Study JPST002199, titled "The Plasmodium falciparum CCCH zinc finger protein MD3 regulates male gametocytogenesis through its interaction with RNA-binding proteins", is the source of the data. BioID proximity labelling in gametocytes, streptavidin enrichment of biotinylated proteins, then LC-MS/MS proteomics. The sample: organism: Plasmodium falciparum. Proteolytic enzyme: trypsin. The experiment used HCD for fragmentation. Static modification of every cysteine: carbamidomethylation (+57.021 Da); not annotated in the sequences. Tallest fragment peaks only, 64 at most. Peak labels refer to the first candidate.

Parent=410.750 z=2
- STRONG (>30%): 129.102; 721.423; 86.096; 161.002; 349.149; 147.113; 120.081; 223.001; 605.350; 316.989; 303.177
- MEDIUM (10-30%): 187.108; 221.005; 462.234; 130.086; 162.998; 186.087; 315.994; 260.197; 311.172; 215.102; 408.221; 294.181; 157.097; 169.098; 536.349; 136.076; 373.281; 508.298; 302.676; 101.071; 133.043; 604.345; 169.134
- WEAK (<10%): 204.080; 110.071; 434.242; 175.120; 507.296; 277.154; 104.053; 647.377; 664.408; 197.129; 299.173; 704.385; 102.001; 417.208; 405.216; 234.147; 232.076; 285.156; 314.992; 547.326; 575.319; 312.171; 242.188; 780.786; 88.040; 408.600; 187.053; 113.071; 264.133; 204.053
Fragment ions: y1 (147.113); y2 (260.197); y3 (373.281); y4 (536.349); y5 (664.408); y6 (721.423); b2 (157.097); b3 (285.156); y1-NH3 (130.086); y2-H2O (242.188); y5-NH3 (647.377); a2 (129.102); internal-GQY (349.149); internal-QYL (405.216); internal-GQYL (462.234); immonium L/I (86.096); immonium Q (101.071); immonium Y (136.076)
Interpretation: VGQYLIK
How sure: 0.99
Lower-ranked matches: none in contention
Modifications: none; Theoretical neutral mass: 819.4854 Da; Intensity explained: 42%; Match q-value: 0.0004; Neutral mass: 819.485 Da; Order taken from the database: none